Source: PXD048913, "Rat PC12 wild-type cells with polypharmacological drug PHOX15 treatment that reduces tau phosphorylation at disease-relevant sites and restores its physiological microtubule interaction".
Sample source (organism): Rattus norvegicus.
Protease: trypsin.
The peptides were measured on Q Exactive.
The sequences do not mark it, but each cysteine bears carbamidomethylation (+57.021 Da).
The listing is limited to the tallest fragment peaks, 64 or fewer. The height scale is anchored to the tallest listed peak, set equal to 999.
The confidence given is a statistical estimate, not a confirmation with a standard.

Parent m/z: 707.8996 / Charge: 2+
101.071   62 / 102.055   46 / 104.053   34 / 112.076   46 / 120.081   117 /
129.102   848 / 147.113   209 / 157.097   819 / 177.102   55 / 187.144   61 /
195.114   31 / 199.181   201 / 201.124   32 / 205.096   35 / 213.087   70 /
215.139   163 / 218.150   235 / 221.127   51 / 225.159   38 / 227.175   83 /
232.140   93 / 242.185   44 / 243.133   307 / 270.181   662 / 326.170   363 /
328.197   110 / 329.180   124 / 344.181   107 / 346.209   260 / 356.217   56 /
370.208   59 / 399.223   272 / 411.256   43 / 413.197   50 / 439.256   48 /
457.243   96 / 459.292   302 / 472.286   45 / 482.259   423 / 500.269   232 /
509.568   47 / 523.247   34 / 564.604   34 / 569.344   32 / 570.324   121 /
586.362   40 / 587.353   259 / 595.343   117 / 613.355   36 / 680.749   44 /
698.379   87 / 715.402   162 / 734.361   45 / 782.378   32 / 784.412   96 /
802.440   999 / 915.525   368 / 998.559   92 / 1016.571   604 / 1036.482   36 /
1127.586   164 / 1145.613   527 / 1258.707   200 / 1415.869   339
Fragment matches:
147.113 y1 +K
218.150 y2 +A
346.209 y3 +Q
459.292 y4 +L
587.353 y5 +Q
715.402 y6 +Q
802.440 y7 +S
915.525 y8 +L
1016.571 y9 +T
1145.613 y10 +E
1258.707 y11 +I
157.097 b1 +[+43.0058]-I
270.181 b2 +I
399.223 b3 +E
500.269 b4 +T
613.355 b5 +L
201.124 y2-NH3
328.197 y3-H2O
329.180 y3-NH3
570.324 y5-NH3
698.379 y6-NH3
998.559 y9-H2O
482.259 b4-H2O
595.343 b5-H2O
129.102 a1
242.185 a2
187.144 internal TL-CO
215.139 internal TL
243.133 internal IE
326.170 internal IET-H2O
344.181 internal IET
370.208 internal QQL
457.243 internal LSQQ
101.071 immonium Q
102.055 immonium E
Likeliest peptide: [+43.0058]-IIETLSQQLQAK
P(correct): 90%
Modified residues: carbamylation on the N-terminus
Calculated monoisotopic mass: 1413.7827 Da
Matched intensity: 82%
From protein: Prefoldin subunit 2 (Pfdn2, B0BN18)
Species: Rattus norvegicus
Measured neutral mass: 1413.785 Da